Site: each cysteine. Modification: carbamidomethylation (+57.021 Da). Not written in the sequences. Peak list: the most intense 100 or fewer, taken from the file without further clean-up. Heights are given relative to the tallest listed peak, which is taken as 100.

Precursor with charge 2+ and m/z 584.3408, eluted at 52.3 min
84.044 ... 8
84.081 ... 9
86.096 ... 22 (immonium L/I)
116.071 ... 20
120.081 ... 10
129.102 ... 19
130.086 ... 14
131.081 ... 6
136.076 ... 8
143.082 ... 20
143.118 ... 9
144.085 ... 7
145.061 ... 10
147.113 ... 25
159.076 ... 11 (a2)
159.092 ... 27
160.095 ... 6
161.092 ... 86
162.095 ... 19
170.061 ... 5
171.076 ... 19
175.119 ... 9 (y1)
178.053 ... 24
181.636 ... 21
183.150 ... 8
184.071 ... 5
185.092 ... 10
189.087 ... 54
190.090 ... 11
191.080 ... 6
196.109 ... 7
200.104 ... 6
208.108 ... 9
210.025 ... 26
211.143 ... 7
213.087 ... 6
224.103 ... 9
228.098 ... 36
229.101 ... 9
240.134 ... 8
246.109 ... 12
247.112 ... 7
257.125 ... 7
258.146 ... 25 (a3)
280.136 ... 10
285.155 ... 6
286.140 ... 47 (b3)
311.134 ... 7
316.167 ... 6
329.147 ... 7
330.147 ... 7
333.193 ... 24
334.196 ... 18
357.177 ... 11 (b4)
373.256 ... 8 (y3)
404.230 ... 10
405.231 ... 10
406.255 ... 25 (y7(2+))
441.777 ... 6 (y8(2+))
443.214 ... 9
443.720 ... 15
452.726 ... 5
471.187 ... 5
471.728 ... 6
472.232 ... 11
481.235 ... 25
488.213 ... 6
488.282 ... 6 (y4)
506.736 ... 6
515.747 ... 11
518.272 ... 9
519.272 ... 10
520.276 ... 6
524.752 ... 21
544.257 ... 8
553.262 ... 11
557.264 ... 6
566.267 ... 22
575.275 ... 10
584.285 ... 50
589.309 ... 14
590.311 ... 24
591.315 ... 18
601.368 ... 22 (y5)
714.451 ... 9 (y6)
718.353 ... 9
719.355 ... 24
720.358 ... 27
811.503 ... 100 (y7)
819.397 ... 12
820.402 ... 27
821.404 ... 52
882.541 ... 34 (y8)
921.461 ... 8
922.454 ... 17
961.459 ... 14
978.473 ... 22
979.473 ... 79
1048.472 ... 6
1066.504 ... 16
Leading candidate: (+27.99)-TGVAPIIDVVR
Conf.: about even
Other contenders: T(+27.99)GVAPIIDVVR - less likely
Neutral mass: 1166.667 Da

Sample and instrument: Organism: Mus musculus. Sample details: material: keratinocytes; genotype: Cre-inducible TurboID-MAP3K1 transgenic. The protease used was trypsin. The instrument was Orbitrap Eclipse, and the fragmentation method was HCD.